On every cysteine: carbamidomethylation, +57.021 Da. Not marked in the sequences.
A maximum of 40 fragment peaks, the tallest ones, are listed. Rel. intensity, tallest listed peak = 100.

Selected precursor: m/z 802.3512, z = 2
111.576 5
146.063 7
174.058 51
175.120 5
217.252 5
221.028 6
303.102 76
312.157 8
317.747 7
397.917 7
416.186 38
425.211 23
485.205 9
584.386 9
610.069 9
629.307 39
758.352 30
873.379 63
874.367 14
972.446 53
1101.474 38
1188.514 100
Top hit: [Acetyl]-MEISEVDEGFYSR
Match confidence: high
Lower-ranked matches: none close
Formula: C69H102N16O26S | Calculated monoisotopic mass: 1602.6872 Da | Precursor error: +0.4 ppm | Share of listed intensity explained: 88% | Protein match: Hyccin (HYCC1, Q9BYI3) | Neutral mass: 1602.688 Da | Residues whose order the peaks leave open: G9-F10, Y11-S12
Peaks accounted for:
* 146.06 = a1
* 174.06 = b1
* 175.12 = y1
* 303.10 = b2
* 416.19 = b3
* 425.21 = y3
* 485.21 = b4-H2O
* 629.31 = y5
* 758.35 = y6
* 873.38 = y7
* 972.45 = y8
* 1101.47 = y9
* 1188.51 = y10

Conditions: Derived from Homo sapiens. Precursors were fragmented using HCD.